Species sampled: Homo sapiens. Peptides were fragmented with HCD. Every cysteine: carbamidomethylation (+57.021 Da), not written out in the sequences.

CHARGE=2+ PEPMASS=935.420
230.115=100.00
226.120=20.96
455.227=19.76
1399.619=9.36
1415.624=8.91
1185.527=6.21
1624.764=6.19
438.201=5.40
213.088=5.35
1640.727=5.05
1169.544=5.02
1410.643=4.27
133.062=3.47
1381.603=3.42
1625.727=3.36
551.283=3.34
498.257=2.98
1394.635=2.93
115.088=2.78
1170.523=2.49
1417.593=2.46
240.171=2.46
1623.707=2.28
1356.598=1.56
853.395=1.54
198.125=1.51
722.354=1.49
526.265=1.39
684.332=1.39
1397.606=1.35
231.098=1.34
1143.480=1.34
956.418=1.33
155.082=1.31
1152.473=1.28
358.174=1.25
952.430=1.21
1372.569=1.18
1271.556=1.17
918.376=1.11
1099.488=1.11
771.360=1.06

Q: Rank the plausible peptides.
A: TEPGIGPEGNM[Oxidation]STGAPQPN (0.99)

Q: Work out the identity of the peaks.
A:
y2 230.115
internal PQ 226.120
y4 455.227
b15 1415.624
y4-17 438.201
b2-18 213.088
b17 1640.727
y1 133.062
internal PGIGPE 551.283
b5 498.257
b17-17 1623.707
internal PQ-28 198.125
y5 526.265
y7 684.332
b15-18 1397.606
b2 231.098
internal PG 155.082
y3 358.174
b10 952.430
y14 1372.569
b11 1099.488
y8 771.360

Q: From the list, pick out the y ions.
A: y1, y2, y3, y4, y5, y7, y8 and y14.